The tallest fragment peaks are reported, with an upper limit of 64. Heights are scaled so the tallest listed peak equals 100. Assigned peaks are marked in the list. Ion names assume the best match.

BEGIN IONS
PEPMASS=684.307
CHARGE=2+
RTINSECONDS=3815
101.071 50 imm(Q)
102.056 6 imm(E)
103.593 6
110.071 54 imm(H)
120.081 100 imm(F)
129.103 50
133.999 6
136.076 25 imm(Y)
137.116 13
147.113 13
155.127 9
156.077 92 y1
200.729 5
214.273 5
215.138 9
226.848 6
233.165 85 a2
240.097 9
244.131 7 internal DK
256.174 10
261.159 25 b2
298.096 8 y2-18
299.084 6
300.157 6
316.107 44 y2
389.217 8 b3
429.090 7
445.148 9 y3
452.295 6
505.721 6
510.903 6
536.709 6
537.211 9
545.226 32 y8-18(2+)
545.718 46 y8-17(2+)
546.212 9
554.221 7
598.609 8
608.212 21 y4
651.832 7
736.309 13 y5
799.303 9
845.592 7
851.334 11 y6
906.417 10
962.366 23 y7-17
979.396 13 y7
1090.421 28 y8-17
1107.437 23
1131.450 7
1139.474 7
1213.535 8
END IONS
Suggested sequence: FLQQDKYEC[Carbamidomethyl]H (very strong)
Modified residues: carbamidomethylation on C9; Theoretical neutral mass: 1366.5976 Da; Matched intensity: 70%; Source protein: HLA class II histocompatibility antigen, DR beta 5 chain (HLA-DRB5, Q30154); Location: 36-45; Species: Homo sapiens; Residues the ladder does not order: F1-L2

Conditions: Organism: Homo sapiens. Experimental condition: material: formalin-fixed paraffin-embedded tumor tissue; clinical group: diffuse large B-cell lymphoma; mixed: patient tumor and super-SILAC cell line standard; extract: tryptic peptides, strong anion exchange fractionation. The technique used to fragment the peptides was HCD.